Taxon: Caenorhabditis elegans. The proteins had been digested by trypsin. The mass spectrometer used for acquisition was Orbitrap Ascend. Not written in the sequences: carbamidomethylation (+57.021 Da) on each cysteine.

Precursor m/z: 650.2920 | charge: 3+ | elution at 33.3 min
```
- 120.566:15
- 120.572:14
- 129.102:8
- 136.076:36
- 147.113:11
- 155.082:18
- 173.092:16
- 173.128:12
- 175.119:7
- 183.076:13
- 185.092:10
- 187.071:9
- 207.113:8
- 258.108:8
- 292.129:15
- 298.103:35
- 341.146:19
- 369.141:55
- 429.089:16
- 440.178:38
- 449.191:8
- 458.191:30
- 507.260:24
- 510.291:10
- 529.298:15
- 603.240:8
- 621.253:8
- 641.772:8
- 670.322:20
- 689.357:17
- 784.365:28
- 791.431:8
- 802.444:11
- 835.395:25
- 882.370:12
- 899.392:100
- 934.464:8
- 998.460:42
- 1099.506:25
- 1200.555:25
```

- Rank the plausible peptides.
  EADAAYQTTVDNYNM(ox)VK 99%

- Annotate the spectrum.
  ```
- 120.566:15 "?"
- 120.572:14 "?"
- 129.102:8 "y_1-H2O"
- 136.076:36 "Y immonium"
- 147.113:11 "y_1"
- 155.082:18 "?"
- 173.092:16 "a_2"
- 173.128:12 "?"
- 175.119:7 "?"
- 183.076:13 "b_2-H2O"
- 185.092:10 "?"
- 187.071:9 "internal-AD"
- 207.113:8 "?"
- 258.108:8 "internal-ADA"
- 292.129:15 "internal-YQ"
- 298.103:35 "b_3-H2O"
- 341.146:19 "?"
- 369.141:55 "b_4-H2O"
- 429.089:16 "?"
- 440.178:38 "b_5-H2O"
- 449.191:8 "?"
- 458.191:30 "b_5"
- 507.260:24 "y_4"
- 510.291:10 "?"
- 529.298:15 "?"
- 603.240:8 "b_6-H2O"
- 621.253:8 "b_6"
- 641.772:8 "?"
- 670.322:20 "y_5"
- 689.357:17 "?"
- 784.365:28 "y_6"
- 791.431:8 "?"
- 802.444:11 "?"
- 835.395:25 "y_7-CH4SO"
- 882.370:12 "y_7-NH3"
- 899.392:100 "y_7"
- 934.464:8 "y_8-CH4SO"
- 998.460:42 "y_8"
- 1099.506:25 "y_9"
- 1200.555:25 "y_10"
```

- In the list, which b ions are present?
  b5 and b6.